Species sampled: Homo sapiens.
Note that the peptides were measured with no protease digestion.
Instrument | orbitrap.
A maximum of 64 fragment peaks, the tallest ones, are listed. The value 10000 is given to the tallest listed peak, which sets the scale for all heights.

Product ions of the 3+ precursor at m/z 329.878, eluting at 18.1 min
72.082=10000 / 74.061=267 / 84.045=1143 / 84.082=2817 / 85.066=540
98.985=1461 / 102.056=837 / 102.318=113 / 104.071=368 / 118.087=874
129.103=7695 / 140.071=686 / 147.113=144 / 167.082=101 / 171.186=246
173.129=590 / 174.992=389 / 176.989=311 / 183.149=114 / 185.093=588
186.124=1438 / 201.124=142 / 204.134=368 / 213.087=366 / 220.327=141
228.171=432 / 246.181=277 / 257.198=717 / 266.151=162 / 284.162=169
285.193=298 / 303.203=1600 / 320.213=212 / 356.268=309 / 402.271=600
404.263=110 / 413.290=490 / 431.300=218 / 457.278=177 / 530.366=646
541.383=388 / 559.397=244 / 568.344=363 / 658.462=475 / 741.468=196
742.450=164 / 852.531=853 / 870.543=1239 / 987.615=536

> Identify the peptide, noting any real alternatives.
ETVKKVGKV [confident]

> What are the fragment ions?
118.087 y1, 246.181 y2, 303.203 y3, 402.271 y4, 530.366 y5, 658.462 y6, 742.450 b7, 870.543 b8, 228.171 y2-H2O, 285.193 y3-H2O, 213.087 b2-H2O, 568.344 b5-H2O, 852.531 b8-H2O, 102.056 a1, 987.615 prec, 173.129 TV-CO internal, 186.124 GK internal, 201.124 TV internal, 257.198 KK internal, 356.268 VKK internal, 413.290 KKVG internal, 72.082 immonium V, 74.061 immonium T, 84.045 immonium E-H2O, 84.082 immonium K-NH3